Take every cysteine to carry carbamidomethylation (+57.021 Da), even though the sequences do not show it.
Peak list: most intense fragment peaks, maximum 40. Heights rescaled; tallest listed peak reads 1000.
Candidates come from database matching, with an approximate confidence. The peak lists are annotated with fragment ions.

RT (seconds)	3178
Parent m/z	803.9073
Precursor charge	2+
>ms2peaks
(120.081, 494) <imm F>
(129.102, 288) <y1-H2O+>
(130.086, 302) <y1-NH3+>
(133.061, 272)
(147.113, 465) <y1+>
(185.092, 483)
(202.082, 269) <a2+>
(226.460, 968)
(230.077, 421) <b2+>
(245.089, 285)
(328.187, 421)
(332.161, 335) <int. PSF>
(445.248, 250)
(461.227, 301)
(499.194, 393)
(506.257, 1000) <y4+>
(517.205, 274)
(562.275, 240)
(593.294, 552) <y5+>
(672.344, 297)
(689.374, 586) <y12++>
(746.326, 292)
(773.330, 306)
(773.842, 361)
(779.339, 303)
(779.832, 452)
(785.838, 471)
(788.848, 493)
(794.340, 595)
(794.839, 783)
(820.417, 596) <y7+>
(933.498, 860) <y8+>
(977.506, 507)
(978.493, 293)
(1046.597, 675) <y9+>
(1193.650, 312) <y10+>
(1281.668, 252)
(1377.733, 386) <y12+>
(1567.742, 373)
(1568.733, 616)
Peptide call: NDPSFILNLSPFDK
Match probability: 99%
Lower-ranked matches: none
PTMs: none; Formula: C74H111N17O23; Precursor mass error: -2.4 ppm; Bonds covered: 8 of 13; Neutral mass: 1605.800 Da; Stretches of unproven order: N1-D2, P3-S4, N8-L9, P11-D13

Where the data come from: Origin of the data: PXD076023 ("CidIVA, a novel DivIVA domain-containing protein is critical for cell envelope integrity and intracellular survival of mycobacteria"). The sample: organism: Mycobacterium smegmatis; material: cell lysate immunoprecipitate; treatment: anti-FLAG pull-down; time: 12 h growth. Protease: trypsin. Precursors were fragmented using HCD; instrument: orbitrap.